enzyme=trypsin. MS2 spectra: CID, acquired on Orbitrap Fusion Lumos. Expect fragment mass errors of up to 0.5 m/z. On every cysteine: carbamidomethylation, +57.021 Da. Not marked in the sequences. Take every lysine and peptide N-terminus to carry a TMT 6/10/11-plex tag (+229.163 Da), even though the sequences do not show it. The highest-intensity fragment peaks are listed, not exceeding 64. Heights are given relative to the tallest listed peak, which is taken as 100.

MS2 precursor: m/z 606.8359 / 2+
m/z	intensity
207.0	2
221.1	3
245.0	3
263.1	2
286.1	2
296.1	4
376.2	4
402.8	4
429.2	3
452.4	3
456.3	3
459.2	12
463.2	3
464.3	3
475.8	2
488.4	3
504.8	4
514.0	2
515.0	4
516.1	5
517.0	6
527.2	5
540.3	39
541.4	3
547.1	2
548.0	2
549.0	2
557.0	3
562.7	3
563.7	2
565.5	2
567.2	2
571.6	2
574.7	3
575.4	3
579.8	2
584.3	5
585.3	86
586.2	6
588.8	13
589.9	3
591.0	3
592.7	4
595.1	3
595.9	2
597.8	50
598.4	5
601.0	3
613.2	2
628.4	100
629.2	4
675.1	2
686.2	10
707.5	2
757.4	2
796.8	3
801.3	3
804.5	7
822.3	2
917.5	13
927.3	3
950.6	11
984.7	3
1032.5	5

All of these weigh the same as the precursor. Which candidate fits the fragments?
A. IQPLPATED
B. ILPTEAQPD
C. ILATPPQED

Candidate C. The counts of b and y ions that match are 2 for A, 2 for B and 10 for C.

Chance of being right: 99%
Fragment assignments:
- y2-18, 245.0
- y2, 263.1
- b2, 456.3
- y5-18, 567.2
- y5, 585.3
- y5 iso1, 586.2
- precursor-18(2+), 597.8
- b4, 628.4
- b4 iso1, 629.2
- y6, 686.2
- b5-18, 707.5
- y7, 757.4
- b6-18, 804.5
- b7, 950.6